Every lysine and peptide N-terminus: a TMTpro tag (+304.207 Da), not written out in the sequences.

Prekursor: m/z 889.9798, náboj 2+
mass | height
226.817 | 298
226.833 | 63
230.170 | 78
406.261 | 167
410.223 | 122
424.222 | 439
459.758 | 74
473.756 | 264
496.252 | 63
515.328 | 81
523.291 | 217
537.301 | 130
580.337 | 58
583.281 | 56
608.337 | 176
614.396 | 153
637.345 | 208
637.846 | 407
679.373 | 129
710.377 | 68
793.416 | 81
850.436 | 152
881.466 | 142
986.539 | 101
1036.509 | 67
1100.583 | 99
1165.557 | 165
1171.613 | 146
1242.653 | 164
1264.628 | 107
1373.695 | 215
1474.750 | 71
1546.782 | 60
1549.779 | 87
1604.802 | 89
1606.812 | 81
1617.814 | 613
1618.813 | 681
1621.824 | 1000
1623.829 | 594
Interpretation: TMAANGWEVIQVR
How sure: 99%
Modifications: only the fixed ones; Molecular formula: C72[13C]7H128N20[15N]2O22S; Calculated monoisotopic mass: 1777.9470 Da; Precursor mass error: -1.1 ppm; Bond coverage: 9 of 12; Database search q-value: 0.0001; Source protein: Pyruvate dehydrogenase E1 component (ace, Q6MQR6); Location: 236-248; Protein's organism: Bdellovibrio bacteriovorus; Measured neutral mass: 1777.945 Da
Assigned peaks: y12 1373.695 | b3 608.337 | b1 406.261 | b8 1165.557 | y11 1242.653 | y5 614.396 | b6 850.436 | y10 1171.613 | p-NH3(2+) 881.466 | b2 537.301 | b4 679.373 | b9 1264.628 | y8 986.539 | y9 1100.583 | b5 793.416 | y4 515.328 | b7 1036.509 | a3 580.337

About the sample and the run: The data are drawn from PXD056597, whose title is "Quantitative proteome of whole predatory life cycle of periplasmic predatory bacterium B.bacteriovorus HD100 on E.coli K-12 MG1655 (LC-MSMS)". Species: Bdellovibrio bacteriovorus HD100. Sample details: strain: HD100 and K-12 MG1655; material: cell pellet; genotype: wild type; medium: Ca/HEPES buffer. Digestion protease: trypsin. The instrument used was Orbitrap Fusion Lumos.